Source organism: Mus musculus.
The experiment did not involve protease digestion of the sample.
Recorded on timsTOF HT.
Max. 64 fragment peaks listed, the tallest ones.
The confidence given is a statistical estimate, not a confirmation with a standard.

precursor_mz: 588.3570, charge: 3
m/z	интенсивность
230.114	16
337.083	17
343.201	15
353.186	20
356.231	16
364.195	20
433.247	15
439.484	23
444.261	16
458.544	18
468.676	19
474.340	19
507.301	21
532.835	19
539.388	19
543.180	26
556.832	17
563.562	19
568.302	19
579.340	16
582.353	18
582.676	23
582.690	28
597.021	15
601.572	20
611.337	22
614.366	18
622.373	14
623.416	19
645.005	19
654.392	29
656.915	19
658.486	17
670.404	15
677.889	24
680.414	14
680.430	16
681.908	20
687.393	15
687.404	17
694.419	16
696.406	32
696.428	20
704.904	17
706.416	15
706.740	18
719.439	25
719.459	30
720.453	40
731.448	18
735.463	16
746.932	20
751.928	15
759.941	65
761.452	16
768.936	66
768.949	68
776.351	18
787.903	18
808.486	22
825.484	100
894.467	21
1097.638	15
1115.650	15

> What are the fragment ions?
internal LQT at 343.201, precursor-H2O+++ at 582.353, precursor-NH3+++ at 582.676, precursor-H2O+++ 13C at 582.690, b11++ at 622.373, y11++ at 654.392, b12-NH3++ at 670.404, y12-NH3++ at 696.406, y12++ at 704.904, y6 at 719.439, b13++ at 735.463, y13-H2O++ at 759.941, y13++ at 768.949, y14++ at 825.484, b10-H2O at 1097.638, b10 at 1115.650

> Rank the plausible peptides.
LLQTKPSYLAKLIFQ 99%

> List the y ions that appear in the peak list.
y6, y11, y12, y13 and y14.

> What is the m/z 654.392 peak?
The signal at m/z 654.392 corresponds to y11++, namely the last 11 residues (KPSYLAKLIFQ), charge 2+.

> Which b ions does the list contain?
b10, b11 and b13.